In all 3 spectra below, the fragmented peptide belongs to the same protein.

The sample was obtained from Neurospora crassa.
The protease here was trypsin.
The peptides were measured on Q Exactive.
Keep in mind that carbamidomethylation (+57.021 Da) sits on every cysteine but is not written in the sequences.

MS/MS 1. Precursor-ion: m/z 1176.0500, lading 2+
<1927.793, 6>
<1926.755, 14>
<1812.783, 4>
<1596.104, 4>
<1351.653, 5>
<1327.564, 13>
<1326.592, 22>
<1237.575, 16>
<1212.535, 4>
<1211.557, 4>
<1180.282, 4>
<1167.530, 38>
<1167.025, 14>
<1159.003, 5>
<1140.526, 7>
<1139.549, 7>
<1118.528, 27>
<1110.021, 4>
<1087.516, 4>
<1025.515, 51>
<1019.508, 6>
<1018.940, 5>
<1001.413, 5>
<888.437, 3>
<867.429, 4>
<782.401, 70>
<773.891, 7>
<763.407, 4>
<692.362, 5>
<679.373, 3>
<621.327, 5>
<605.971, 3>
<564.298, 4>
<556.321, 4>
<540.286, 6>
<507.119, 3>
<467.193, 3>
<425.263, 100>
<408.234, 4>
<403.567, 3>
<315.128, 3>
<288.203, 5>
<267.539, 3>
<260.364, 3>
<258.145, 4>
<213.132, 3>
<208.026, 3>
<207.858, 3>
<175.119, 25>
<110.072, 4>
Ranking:
  DAAGCTPDGRLPDASQAQDHLR [99%]
Matched peaks: 110.072 [imm. H], 175.119 [y1], 288.203 [y2], 315.128 [b4], 408.234 [y3-NH3], 425.263 [y3], 540.286 [y4], 773.891 [y14-NH3²⁺], 782.401 [y14²⁺], 867.429 [y7], 888.437 [y16²⁺], 1001.413 [b10], 1025.515 [y9], 1110.021 [y21-NH3²⁺], 1118.528 [y21²⁺], 1140.526 [y10], 1167.025 [prec-H2O²⁺], 1167.530 [prec-NH3²⁺], 1211.557 [b12], 1237.575 [y11], 1326.592 [b13]

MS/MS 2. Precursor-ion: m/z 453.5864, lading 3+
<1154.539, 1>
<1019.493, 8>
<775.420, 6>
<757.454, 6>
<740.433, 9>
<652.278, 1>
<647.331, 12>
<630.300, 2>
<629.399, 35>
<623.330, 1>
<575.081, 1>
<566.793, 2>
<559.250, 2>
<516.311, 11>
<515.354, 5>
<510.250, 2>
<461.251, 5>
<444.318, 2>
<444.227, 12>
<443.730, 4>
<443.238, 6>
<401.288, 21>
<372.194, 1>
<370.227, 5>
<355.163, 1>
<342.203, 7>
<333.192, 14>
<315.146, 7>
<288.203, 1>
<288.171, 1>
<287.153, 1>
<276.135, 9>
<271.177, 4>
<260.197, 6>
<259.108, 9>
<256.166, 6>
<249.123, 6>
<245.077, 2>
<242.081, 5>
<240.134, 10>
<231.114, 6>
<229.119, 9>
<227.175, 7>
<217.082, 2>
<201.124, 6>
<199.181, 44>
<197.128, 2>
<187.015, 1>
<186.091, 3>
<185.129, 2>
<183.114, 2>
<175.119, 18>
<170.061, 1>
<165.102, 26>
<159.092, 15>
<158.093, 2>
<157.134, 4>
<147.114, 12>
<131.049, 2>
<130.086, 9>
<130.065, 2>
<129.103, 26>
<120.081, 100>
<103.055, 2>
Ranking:
  LLLDEKWQWK [99%]
Matched peaks: 129.103 [y1-H2O], 130.086 [y1-NH3], 147.114 [y1], 159.092 [imm. W], 199.181 [a2], 227.175 [b2], 333.192 [y2], 342.203 [int. LLD], 443.238 [y3-H2O], 443.730 [y6-H2O²⁺], 444.227 [y3-NH3], 461.251 [y3], 510.250 [y7²⁺], 559.250 [int. DEKW], 566.793 [y8²⁺], 623.330 [y9²⁺], 630.300 [y4-NH3], 647.331 [y4], 775.420 [y5], 1019.493 [y7]

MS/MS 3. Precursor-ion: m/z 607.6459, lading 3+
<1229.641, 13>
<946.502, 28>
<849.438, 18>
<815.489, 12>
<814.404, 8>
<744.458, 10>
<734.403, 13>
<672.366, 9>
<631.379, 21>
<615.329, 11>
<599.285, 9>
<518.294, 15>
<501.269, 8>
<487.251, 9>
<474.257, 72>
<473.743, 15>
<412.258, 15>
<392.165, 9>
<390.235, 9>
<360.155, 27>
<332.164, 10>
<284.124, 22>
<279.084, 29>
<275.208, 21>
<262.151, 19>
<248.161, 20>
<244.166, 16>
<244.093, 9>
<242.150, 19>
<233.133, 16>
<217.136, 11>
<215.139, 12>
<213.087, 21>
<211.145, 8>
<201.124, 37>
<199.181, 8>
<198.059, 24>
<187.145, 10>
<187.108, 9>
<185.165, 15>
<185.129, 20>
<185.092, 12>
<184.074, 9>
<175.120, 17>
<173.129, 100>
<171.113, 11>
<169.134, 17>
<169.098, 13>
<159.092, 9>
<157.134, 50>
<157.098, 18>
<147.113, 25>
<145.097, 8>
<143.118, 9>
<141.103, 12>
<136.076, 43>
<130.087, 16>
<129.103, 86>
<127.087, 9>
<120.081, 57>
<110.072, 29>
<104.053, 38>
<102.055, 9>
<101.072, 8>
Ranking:
  SLMM(+15.99)LPADMALIQDKK [90%]
Matched peaks: 101.072 [imm. Q], 104.053 [imm. M], 129.103 [y1-H2O], 130.087 [y1-NH3], 147.113 [y1], 173.129 [a2], 187.108 [y3-NH3²⁺], 201.124 [b2], 275.208 [y2], 284.124 [int. PAD], 332.164 [b3], 390.235 [y3], 392.165 [int. LMM(+15.99)], 501.269 [y4-NH3], 518.294 [y4], 599.285 [int. PADMAL], 615.329 [y11²⁺], 631.379 [y5], 744.458 [y6], 815.489 [y7], 1229.641 [y11]

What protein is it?
Cytochrome c peroxidase, mitochondrial (ccp-1, Q7SDV9).

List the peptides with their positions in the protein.
DAAGCTPDGRLPDASQAQDHLR (201-222), LLLDEKWQWK (272-281), SLMMLPADMALIQDKK (296-311).

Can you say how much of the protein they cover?
13% of the sequence (48 out of 358 residues).